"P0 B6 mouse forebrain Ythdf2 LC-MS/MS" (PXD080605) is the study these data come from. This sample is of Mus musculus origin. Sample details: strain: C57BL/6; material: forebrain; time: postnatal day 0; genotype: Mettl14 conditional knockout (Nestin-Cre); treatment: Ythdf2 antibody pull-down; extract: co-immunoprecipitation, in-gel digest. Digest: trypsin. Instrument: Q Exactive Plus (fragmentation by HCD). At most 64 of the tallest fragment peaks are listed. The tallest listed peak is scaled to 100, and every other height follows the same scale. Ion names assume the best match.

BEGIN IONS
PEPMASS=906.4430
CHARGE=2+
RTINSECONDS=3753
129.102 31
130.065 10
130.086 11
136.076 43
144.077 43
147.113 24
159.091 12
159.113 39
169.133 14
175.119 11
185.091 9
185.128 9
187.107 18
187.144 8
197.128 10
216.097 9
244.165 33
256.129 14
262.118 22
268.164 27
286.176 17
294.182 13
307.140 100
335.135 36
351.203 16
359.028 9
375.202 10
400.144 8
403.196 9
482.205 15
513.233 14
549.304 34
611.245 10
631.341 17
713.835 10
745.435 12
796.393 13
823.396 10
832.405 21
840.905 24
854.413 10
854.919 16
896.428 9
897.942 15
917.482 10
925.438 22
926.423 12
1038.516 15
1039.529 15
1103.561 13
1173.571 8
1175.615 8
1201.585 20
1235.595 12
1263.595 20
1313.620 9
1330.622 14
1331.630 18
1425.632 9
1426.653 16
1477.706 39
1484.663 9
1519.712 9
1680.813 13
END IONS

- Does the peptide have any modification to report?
  Affirmative: carbamidomethylation on D7 and carbamidomethylation on C9.

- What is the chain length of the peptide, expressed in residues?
  Residues: 14.

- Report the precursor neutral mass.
  Computed: 1810.871 Da. Method: (m/z − 1.00728) × 2.

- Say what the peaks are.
  549.30 (y5), 129.10 (y1-H2O), 147.11 (y1), 1263.60 (b9), 351.20 (y3), 897.94 (prec-NH3++), 1103.56 (b8), 294.18 (y2), 745.44 (b6), 159.09 (imm W), 1235.60 (a9), 130.09 (y1-NH3), 917.48 (b7)

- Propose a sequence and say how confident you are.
  RTIQFVD(cam)WC(cam)PTGFK
Reliability: 90%
Not ruled out: n/a

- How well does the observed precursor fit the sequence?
  The mass error is -6.1 ppm, as the calculated m/z is 906.4485.

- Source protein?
  Tubulin alpha-1A chain (Tuba1a, P68369), residues 339 to 352; it is shared, with other genes numbering 4.

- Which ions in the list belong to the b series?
  b6, b7, b8 and b9.

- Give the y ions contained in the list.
  y1, y2, y3 and y5.